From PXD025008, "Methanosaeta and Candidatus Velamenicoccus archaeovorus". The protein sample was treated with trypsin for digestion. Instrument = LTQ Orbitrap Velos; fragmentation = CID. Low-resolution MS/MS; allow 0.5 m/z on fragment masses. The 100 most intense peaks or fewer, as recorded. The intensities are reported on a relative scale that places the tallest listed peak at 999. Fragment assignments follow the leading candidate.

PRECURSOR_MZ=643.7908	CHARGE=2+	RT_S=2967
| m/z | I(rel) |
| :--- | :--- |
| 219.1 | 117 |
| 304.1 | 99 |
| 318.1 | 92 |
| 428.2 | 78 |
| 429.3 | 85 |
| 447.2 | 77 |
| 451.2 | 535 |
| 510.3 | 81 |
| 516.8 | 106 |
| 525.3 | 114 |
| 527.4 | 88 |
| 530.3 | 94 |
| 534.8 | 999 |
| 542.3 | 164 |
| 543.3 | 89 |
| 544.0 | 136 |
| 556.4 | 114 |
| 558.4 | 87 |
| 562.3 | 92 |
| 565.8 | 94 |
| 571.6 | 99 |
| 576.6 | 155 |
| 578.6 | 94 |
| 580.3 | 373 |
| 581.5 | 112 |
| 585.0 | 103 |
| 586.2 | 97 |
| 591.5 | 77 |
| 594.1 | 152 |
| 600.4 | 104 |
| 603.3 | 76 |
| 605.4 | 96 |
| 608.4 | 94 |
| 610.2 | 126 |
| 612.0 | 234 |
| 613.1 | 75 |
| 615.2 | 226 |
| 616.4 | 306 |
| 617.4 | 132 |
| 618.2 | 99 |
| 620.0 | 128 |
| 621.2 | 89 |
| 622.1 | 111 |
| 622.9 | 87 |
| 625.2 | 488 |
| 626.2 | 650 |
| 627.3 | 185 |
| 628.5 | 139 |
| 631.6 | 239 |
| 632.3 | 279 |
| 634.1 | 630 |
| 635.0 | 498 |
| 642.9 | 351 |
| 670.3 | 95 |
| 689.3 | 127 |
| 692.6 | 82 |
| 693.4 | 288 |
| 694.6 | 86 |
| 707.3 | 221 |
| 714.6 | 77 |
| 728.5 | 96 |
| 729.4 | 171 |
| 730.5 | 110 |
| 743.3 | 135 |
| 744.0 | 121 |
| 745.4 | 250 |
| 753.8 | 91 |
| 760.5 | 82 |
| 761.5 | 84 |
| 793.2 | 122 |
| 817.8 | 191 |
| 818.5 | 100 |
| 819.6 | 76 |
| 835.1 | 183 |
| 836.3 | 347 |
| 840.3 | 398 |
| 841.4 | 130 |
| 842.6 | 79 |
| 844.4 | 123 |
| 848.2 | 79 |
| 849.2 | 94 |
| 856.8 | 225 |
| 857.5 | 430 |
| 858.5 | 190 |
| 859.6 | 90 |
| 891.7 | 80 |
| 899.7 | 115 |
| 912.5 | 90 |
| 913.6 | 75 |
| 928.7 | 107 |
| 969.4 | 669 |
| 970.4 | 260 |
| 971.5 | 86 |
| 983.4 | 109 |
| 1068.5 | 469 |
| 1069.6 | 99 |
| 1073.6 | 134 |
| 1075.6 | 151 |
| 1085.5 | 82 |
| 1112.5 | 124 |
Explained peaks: 304.1 [y2]; 451.2 [y3]; 580.3 [y4]; 693.4 [y5]; 840.3 [y6]; 969.4 [y7]; 1068.5 [y8]; 534.8 [y8 2+]; 600.4 [y9 2+]; 219.1 [b2]; 318.1 [b3]; 447.2 [b4]; 707.3 [b6]; 836.3 [b7]; 983.4 [b8]; 1112.5 [b9]; 591.5 [y9-H2O 2+]; 841.4 [y6 M+1]; 970.4 [y7 M+1]; 1069.6 [y8 M+1]
Likeliest peptide: SMVEM(+15.99)LEFER (0.99)
Calculated mass: 1285.5683 Da
Share of listed intensity explained: 32%
Measured neutral mass: 1285.567 Da